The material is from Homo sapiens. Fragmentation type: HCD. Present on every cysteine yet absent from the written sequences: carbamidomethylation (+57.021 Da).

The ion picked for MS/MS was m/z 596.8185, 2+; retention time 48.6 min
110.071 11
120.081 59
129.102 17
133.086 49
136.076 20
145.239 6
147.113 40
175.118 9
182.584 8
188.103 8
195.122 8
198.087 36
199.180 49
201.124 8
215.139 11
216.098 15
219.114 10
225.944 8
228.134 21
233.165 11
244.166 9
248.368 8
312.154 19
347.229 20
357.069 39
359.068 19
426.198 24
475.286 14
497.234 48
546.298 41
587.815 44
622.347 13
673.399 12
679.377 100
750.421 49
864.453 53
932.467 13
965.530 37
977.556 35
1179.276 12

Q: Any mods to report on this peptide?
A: No, nothing to report.

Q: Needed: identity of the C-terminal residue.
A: K = lysine.

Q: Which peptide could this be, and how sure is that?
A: QSINAGFQSLK [99%]

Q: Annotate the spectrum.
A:
679.377 → y6+
120.081 → imm(F)
864.453 → y8+
750.421 → y7+
497.234 → b5-NH3+
587.815 → prec-H2O++
147.113 → y1+
198.087 → b2-H2O+
977.556 → y9+
426.198 → b4-NH3+
228.134 → internal IN
347.229 → y3+
312.154 → b3-NH3+
129.102 → y1-H2O+
216.098 → b2+
475.286 → y4+
622.347 → y5+
201.124 → internal SI
188.103 → a2+

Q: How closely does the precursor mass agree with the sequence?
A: The theoretical value, m/z 596.8197, yields a relative error of -2.0 ppm.

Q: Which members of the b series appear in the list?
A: b2.